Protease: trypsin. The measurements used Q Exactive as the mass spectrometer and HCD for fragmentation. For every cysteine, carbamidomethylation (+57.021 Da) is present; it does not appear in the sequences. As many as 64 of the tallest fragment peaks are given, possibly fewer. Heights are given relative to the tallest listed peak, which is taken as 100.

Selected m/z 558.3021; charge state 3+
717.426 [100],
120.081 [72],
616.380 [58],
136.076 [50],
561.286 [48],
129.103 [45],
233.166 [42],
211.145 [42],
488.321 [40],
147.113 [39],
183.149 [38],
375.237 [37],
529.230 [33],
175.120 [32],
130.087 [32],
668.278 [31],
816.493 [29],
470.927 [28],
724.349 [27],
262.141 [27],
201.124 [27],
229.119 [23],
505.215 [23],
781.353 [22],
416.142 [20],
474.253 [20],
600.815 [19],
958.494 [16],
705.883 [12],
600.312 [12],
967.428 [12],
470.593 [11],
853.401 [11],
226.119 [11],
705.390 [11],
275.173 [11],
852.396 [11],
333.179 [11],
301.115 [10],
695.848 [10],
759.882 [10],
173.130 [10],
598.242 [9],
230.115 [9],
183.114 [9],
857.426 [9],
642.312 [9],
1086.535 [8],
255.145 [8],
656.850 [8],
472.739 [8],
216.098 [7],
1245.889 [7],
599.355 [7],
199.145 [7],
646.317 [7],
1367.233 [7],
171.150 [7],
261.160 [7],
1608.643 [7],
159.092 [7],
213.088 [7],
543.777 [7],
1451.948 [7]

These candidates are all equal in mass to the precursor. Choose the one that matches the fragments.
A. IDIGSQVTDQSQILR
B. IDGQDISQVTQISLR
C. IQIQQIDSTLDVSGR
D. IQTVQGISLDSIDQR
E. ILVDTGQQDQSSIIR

The answer is IDGQDISQVTQISLR, option B. Matches (b and y ions) = 3 for A, 9 for B, 1 for C, 1 for D and 2 for E.

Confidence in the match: 0.99
Explained peaks: 175.120 y1 | 375.237 y3 | 488.321 y4 | 616.380 y5 | 717.426 y6 | 816.493 y7 | 229.119 b2 | 529.230 b5 | 642.312 b6 | 599.355 y5-NH3 | 201.124 a2 | 301.115 internal-DGQ | 416.142 internal-DGQD